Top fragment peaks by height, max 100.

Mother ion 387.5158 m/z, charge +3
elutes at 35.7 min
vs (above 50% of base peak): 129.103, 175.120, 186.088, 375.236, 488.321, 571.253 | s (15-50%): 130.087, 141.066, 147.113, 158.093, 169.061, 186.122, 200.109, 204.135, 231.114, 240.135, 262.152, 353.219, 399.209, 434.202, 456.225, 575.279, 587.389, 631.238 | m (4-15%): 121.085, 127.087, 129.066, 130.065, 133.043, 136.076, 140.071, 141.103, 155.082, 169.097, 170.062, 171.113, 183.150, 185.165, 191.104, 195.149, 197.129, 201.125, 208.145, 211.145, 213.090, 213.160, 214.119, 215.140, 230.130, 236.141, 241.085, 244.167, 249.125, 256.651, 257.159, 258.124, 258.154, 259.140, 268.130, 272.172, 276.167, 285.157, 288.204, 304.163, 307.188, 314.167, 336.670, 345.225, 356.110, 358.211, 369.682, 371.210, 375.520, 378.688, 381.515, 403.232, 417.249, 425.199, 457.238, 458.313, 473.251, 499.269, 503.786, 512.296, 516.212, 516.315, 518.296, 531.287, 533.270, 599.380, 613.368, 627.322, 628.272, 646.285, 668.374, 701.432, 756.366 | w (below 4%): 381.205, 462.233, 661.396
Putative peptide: QFEEDLHSR
Confidence in the match: 99%
Also possible: none
Mods: none; Formula: C49H73N15O18; Calculated monoisotopic mass: 1159.5258 Da; Precursor error: -0.2 ppm; Share of listed intensity explained: 22%; Bond coverage: 6 of 8; Measured neutral mass: 1159.526 Da; Residues whose order the peaks leave open: Q1-E3
Peak labels:
158.09	y1-NH3
175.12	y1
191.10	y3-H2O^2
200.11	y3^2
256.65	y4^2
258.12	b2-H2O
262.15	y2
314.17	y5^2
369.68	y6-H2O^2
378.69	y6^2
381.21	y3-H2O
381.52	p-H2O^3
399.21	y3
434.20	y7-H2O^2
512.30	y4
516.21	b4-H2O
627.32	y5
631.24	b5-H2O
756.37	y6

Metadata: Source species: Bombyx mori. Conditions of this sample: material: whole animal; time: pupa, day 3 post-pupation; stage: pupa. Digestion protease: trypsin. Precursors were fragmented using HCD; instrument: Orbitrap Exploris 480.